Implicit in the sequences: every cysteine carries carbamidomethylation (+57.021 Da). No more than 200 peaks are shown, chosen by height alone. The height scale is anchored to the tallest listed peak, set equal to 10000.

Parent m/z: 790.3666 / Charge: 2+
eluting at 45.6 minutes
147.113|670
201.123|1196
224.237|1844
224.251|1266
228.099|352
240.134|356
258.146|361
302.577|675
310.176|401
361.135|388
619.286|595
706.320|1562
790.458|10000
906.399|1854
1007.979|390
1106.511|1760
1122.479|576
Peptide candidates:
#1 STGDLSLAESPSCQK (confidence 0.90)
Modified residues: only the fixed ones; Precursor error: -0.6 ppm; Share of listed intensity explained: 36%; Cleavages seen: 6 of 14; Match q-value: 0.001; Neutral mass: 1578.719 Da; Stretches of unproven order: S1-D4, S6-L7, A8-E9, P11-Q14
Ion assignments:
ion	m/z
y1	147.113
internal LS	201.123
b3-H2O	228.099
y2-NH3	258.146
b4	361.135
y5	619.286
y6	706.320
y8	906.399
y10	1106.511

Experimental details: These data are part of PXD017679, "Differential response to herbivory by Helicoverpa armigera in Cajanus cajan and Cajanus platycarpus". The sample analysed here came from Cajanus cajan. The sample: material: leaf. Digestion of the proteins employed trypsin. The mass spectrometer was Q Exactive HF.